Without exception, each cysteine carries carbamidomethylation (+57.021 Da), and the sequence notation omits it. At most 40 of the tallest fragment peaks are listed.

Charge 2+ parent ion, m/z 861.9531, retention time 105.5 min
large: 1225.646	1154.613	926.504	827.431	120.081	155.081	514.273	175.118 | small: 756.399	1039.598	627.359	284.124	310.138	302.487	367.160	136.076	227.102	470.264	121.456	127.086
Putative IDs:
1. GPETLADLVAELGPNAR	0.99
Modified residues: none
Elemental formula: C74H123N21O26
Error: -1.8 ppm
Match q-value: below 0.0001
Precursor neutral mass: 1721.892 Da
Stretches of unproven order: G1-P2, T4-L5, G13-A16
Fragment matches:
127.086	a2
155.081	b2
175.118	y1
227.102	PE internal
284.124	b3
367.160	b4-H2O
514.273	y5
627.359	y6
756.399	y7
827.431	y8
926.504	y9
1039.598	y10
1154.613	y11
1225.646	y12

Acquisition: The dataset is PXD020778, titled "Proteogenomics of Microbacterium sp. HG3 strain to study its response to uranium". Sampled organism(s): Microbacterium sp. Sample details: strain: HG3. Proteolysis was carried out with trypsin. Mass spectrometer: Q Exactive HF.